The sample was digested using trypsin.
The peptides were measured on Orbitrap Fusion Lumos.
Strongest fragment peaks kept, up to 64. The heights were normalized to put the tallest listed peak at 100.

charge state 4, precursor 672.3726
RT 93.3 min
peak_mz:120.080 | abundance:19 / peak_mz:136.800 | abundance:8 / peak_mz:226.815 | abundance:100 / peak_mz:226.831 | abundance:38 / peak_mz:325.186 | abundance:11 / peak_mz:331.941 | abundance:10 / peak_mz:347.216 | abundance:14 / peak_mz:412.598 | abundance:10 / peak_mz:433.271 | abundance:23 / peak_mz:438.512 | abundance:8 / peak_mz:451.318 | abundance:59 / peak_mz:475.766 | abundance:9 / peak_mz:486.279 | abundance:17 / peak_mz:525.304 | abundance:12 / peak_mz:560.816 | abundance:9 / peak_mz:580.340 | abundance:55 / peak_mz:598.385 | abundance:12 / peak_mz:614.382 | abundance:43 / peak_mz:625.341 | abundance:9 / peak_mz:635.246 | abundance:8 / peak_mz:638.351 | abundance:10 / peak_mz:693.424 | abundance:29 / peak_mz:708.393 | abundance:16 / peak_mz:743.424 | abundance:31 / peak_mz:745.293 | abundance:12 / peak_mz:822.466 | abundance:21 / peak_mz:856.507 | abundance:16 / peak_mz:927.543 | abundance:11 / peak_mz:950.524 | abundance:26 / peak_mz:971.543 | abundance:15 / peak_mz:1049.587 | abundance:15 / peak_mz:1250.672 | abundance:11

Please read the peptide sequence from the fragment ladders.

The precursor at m/z 672.3726 with charge 4+ has a neutral mass of 2685.461 Da.

y ions: C-terminus first, starting mass water plus a proton (19.018):
y1 451.318: +432.300 = K(+304.21)
y2 614.382: +163.064 = Y
y3 743.424: +129.042 = E
y4 856.507: +113.083 = L/I
y5 927.543: +71.036 = A
From: last y ion; to: whole peptide (MH+); difference: 1758.93 = an unread stretch

b ladder, starting at 1.007 for a proton, read from the N-terminus:
b1 433.271: +432.264 = Q with the terminal +304.21
b2 580.340: +147.069 = F
b3 693.424: +113.084 = L/I
b4 822.466: +129.042 = E
b5 950.524: +128.058 = Q
b6 1049.587: +99.063 = V

b 1049.587 plus y 927.543 differs from the neutral mass plus two protons by 710.35 = an unread stretch

So far the sequence reads (tmtpro)-QFLEQV[gap 710.35]ALEYK(tmtpro), with masses in place of the unread parts. Each L may be isoleucine.

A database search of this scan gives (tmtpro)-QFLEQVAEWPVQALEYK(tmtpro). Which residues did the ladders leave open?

710.35 Da is AEWPVQ, whose residues add up to 710.339.
Total: 2685.466 Da calculated, 2685.461 Da from the precursor.

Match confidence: 99%
Matched peaks:
120.08	immonium F
325.19	internal PVQ
433.27	b1+
451.32	y1+
580.34	b2+
614.38	y2+
638.35	internal PVQALE
693.42	b3+
743.42	y3+
822.47	b4+
856.51	y4+
927.54	y5+
950.52	b5+
1049.59	b6+